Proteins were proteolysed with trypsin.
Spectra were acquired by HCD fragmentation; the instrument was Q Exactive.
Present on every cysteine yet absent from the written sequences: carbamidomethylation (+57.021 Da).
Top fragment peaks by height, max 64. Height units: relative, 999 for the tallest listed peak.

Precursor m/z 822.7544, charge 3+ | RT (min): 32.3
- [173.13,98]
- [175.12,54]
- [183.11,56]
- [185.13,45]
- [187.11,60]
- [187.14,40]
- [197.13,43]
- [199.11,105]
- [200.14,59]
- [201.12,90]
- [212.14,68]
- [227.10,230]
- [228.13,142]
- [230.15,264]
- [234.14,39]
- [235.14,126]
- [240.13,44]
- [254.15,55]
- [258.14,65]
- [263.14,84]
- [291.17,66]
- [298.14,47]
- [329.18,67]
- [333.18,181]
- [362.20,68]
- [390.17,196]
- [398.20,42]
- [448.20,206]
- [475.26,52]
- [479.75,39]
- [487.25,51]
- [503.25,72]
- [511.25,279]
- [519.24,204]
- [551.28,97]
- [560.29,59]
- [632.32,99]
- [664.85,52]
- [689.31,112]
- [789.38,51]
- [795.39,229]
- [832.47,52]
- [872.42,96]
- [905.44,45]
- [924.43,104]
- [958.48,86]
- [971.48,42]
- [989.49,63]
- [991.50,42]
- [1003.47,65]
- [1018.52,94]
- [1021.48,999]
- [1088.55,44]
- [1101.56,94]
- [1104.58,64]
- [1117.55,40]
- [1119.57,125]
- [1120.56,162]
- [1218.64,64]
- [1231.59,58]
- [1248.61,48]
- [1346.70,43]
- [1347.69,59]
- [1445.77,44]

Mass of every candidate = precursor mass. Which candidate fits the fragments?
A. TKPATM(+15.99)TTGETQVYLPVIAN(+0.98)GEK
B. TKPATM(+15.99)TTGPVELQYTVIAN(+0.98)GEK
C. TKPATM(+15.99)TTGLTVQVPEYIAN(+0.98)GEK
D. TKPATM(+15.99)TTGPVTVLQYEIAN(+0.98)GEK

Answer: C, TKPATM(+15.99)TTGLTVQVPEYIAN(+0.98)GEK.

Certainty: 99%
Fragment ions: 173.13 int(TV-CO); 183.11 int(TV-H2O); 185.13 int(IA); 197.13 int(VP); 199.11 int(PE-CO); 200.14 int(VQ-CO); 201.12 int(TV); 212.14 b2-H2O; 227.10 int(PE); 228.13 int(VQ); 230.15 b2; 258.14 y2-H2O; 329.18 int(TVQ); 333.18 y3; 390.17 int(PEY); 448.20 y4; 503.25 int(PEYI); 511.25 y9^2; 519.24 y5; 551.28 b11-H2O^2; 560.29 b11^2; 632.32 y6; 664.85 b13-H2O^2; 689.31 int(PEYIAN(+0.98)); 795.39 y7; 905.44 b9; 924.43 y8; 1003.47 y9-H2O; 1018.52 b10; 1021.48 y9; 1101.56 b11-H2O; 1119.57 b11; 1120.56 y10; 1218.64 b12; 1231.59 y11-NH3; 1248.61 y11; 1346.70 b13; 1347.69 y12; 1445.77 b14